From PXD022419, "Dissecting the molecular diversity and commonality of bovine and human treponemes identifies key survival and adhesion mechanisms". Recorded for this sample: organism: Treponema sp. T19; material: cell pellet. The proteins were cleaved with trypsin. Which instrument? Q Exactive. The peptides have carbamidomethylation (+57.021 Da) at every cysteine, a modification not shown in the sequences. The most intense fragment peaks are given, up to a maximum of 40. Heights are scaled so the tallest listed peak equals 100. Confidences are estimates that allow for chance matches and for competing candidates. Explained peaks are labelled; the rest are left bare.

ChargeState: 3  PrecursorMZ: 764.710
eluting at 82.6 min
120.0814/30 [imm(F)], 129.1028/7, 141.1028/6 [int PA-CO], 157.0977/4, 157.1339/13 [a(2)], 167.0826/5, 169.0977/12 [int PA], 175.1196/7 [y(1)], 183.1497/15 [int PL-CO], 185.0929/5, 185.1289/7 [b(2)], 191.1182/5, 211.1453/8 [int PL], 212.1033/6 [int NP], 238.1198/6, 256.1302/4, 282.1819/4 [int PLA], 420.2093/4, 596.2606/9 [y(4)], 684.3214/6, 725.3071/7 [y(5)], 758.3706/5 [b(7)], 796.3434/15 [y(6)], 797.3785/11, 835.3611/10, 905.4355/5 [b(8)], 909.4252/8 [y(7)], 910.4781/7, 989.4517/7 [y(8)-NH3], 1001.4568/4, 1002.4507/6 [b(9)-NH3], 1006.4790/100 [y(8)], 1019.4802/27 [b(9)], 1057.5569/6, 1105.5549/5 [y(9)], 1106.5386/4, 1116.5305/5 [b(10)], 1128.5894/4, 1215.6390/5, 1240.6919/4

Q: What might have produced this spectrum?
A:
* ALSKDQDFNPAVPLAENFCR, confident

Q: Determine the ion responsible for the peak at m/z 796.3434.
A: The ion observed at m/z 796.3434 is y(6). It represents the last 6 residues (AENFCR), charge 1+.